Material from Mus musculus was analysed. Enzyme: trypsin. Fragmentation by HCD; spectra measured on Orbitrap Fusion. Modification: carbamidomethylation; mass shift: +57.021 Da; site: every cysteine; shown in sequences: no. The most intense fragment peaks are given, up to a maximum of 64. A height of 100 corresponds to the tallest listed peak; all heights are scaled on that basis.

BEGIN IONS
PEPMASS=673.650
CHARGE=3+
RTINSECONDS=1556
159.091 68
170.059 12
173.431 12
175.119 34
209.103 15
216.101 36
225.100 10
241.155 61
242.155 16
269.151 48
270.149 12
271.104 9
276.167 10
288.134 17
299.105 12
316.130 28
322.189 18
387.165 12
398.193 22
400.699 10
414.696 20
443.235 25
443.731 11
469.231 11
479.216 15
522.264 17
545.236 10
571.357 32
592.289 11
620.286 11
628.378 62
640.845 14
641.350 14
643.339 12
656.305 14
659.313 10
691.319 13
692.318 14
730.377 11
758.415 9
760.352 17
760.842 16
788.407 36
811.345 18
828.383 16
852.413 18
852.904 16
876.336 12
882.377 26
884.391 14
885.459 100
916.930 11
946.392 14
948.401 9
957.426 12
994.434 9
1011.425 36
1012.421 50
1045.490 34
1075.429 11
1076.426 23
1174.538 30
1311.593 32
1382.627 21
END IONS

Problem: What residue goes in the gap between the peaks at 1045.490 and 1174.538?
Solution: With a residue mass of 129.043, glutamate (E) matches the gap of 129.048.

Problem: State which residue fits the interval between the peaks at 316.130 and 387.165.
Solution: With a residue mass of 71.037, alanine (A) matches the gap of 71.035.

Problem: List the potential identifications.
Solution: WEALHAHECPCGPSLVR
Match probability: 99%
Also possible: -

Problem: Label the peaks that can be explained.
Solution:
* 175.119 = y1
* 571.357 = y5
* 628.378 = y6
* 788.407 = y7
* 885.459 = y8
* 443.235 = y8++
* 1045.490 = y9
* 1174.538 = y10
* 1311.593 = y11
* 656.305 = y11++
* 1382.627 = y12
* 760.352 = y13++
* 852.413 = y15++
* 916.930 = y16++
* 316.130 = b2
* 387.165 = b3
* 288.134 = a2
* 209.103 = HA internal
* 322.189 = ALH internal
* 159.091 = imm. W

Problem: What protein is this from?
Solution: Holocytochrome c-type synthase (Hccs, P53702), residues 172 to 188.

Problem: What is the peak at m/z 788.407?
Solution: It is y7 at m/z 788.407: the last 7 residues (CGPSLVR), charge 1+.

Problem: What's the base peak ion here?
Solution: mz=885.459; ion=y8; description=the last 8 residues (PCGPSLVR), charge 1+

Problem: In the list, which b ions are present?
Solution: b2 and b3.